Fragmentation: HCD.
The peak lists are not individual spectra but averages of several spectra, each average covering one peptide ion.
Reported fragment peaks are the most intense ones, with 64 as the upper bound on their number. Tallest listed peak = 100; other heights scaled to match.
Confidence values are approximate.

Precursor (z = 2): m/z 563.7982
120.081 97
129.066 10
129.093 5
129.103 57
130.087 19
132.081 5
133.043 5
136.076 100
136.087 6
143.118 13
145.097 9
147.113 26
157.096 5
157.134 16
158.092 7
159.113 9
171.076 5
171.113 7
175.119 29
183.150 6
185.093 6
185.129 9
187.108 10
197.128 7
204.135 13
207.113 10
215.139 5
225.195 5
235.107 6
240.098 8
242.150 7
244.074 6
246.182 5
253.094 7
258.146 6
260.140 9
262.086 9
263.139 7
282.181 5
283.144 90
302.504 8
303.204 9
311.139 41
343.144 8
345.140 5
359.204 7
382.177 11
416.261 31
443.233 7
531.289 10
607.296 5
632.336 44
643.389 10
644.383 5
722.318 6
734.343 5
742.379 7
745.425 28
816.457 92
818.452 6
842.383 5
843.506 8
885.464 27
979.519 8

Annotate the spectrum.
120.081 (imm(F)), 136.076 (imm(Y)), 157.134 (internal AI-CO), 158.092 (y1-NH3), 175.119 (y1), 185.129 (internal AI), 197.128 (internal IT-H2O), 207.113 (internal YA-CO), 215.139 (internal IT), 235.107 (internal YA), 242.150 (internal QI), 283.144 (a2), 311.139 (b2), 345.140 (internal TDQ), 382.177 (b3), 416.261 (y3), 531.289 (y4), 632.336 (y5), 745.425 (y6), 816.457 (y7), 979.519 (y8)

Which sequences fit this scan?
FYAITDQIR
Confidence in the match: 99%